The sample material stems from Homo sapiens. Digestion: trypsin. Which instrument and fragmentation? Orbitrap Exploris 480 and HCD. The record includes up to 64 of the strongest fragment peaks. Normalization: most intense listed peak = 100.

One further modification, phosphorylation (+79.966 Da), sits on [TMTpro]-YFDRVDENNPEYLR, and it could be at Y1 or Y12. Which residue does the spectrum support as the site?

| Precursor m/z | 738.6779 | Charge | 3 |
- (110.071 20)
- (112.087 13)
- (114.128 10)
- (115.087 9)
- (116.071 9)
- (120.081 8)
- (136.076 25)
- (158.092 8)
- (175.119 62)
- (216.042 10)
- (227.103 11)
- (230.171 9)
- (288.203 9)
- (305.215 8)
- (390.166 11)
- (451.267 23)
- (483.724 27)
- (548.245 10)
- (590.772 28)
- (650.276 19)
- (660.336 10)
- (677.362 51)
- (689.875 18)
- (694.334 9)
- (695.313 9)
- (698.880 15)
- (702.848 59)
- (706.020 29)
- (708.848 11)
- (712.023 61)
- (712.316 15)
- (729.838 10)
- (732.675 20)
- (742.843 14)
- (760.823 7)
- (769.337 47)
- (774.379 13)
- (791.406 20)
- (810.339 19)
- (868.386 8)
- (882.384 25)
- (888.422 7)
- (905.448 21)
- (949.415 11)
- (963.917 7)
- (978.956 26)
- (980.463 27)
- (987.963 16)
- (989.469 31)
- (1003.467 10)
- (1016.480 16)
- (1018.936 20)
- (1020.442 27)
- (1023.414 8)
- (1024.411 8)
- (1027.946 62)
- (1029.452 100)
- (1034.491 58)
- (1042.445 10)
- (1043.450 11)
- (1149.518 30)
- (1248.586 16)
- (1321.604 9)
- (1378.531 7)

Modification at Y1 explains y5 at 677.362, y11++ at 702.848 and y8 at 1034.491; modification at Y12 does not. The modification is on Y1: [TMTpro]-Y[Phospho]FDRVDENNPEYLR.

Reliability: 99%
Peak identities: immonium R-NH3 (112.087), immonium F (120.081), immonium Y (136.076), y1-NH3 (158.092), y1 (175.119), immonium Y(ph) (216.042), internal-PE (227.103), y2 (288.203), whole tag (305.215), internal-PEY (390.166), y3 (451.267), b4++ (483.724), b1 (548.245), b6++ (590.772), y5-NH3 (660.336), y5 (677.362), y11-NH3++ (694.334), b2 (695.313), y11++ (702.848), p-H3PO4+++ (706.020), b8++ (712.316), p-H2O+++ (732.675), b9-NH3++ (760.823), b9++ (769.337), y6-NH3 (774.379), y6 (791.406), b3 (810.339), b11++ (882.384), y7-NH3 (888.422), y7 (905.448), b4-NH3 (949.415), b12++ (963.917), y8-H2O (1016.480), y8 (1034.491), y9 (1149.518), y10 (1248.586)